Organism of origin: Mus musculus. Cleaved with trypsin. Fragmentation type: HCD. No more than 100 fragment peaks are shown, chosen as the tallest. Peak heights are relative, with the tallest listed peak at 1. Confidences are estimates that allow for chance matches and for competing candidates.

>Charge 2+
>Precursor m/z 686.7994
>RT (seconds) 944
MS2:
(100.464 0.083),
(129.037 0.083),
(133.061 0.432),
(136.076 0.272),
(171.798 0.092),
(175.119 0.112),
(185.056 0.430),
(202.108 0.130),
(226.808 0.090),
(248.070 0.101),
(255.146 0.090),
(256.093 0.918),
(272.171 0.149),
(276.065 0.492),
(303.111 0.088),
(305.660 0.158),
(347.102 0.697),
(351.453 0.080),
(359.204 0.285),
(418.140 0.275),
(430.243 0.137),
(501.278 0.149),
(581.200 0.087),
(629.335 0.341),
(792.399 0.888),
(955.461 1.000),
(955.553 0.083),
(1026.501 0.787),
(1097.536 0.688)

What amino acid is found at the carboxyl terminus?
Arginine, R.

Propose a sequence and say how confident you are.
DC(cam)AAYYQAASPR
Estimated probability: 99%

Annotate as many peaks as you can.
136.076 (imm Y); 175.119 (y(1)); 248.070 (a(2)); 255.146 (y(2)-17); 272.171 (y(2)); 276.065 (b(2)); 303.111 (internal C(cam)AA); 347.102 (b(3)); 359.204 (y(3)); 418.140 (b(4)); 430.243 (y(4)); 501.278 (y(5)); 581.200 (b(5)); 629.335 (y(6)); 792.399 (y(7)); 955.461 (y(8)); 1026.501 (y(9)); 1097.536 (y(10))

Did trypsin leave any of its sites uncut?
Count: 0.

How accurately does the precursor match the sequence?
The computed m/z is 686.8012; the error is therefore -2.5 ppm.

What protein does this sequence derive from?
Protein ABHD1 (Abhd1, Q9QZC8), residues 308 to 319.

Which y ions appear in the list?
y1, y2, y3, y4, y5, y6, y7, y8, y9 and y10.